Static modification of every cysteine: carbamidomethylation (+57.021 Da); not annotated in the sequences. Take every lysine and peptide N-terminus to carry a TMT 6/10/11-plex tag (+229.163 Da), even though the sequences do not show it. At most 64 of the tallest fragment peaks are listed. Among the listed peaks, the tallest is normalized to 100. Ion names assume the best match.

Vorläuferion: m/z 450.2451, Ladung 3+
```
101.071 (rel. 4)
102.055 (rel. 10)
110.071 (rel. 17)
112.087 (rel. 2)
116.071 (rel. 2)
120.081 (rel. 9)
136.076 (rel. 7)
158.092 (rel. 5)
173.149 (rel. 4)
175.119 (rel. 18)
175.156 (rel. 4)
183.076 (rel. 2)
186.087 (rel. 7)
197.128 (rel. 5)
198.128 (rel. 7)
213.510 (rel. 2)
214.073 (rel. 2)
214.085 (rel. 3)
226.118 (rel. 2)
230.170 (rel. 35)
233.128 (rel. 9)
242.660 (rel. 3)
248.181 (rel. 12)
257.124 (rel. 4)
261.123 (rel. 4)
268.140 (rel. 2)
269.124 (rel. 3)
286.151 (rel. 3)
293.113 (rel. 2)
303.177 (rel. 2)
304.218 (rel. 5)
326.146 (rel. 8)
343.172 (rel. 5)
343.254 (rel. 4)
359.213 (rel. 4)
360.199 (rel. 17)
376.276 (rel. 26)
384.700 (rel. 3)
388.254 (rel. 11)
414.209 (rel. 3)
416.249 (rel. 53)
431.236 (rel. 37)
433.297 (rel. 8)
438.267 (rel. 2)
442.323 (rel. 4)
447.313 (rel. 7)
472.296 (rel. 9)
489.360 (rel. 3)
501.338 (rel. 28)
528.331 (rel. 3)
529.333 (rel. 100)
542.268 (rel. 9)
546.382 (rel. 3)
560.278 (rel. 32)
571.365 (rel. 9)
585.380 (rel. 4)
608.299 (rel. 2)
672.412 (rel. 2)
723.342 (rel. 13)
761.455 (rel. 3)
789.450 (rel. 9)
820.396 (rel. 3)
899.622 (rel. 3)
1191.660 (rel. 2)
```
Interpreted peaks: 175.12: y1+ +R | 303.18: y2+ +Q | 360.20: y3+ +G | 431.24: y4+ +A | 560.28: y5+ +E | 723.34: y6+ +Y | 820.40: y7+ +P | 416.25: b1+ +W | 529.33: b2+ +L | 789.45: b4+ +PY | 158.09: y1-NH3+ | 286.15: y2-NH3+ | 343.17: y3-NH3+ | 414.21: y4-NH3+ | 542.27: y5-H2O+ | 388.25: a1+ | 501.34: a2+ | 761.46: a4+ | 186.09: int. GQ | 233.13: int. PY-CO | 257.12: int. AGQ | 261.12: int. PY | 293.11: int. YE | 101.07: Q immonium | 102.06: E immonium | 112.09: R-NH3 immonium | 136.08: Y immonium | 230.17: intact tag
Candidates, best first:
1. WLPYEAGQR [secure, 99%]
Chemical formula: C60[13C]4H94N15[15N]O16; Mass error: -0.3 ppm; Residues the ladder does not order: none

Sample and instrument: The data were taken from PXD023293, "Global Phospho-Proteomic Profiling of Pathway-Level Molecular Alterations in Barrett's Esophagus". The sample comes from Homo sapiens. Experimental condition: material: esophageal biopsy; multiplexed: Barrett's esophagus, paired adjacent normal and non-Barrett's control biopsies. The protein sample was treated with trypsin for digestion. The mass spectrometer used for acquisition was Q Exactive HF-X. The software merged each recognised isotope cluster into one peak at charge 1.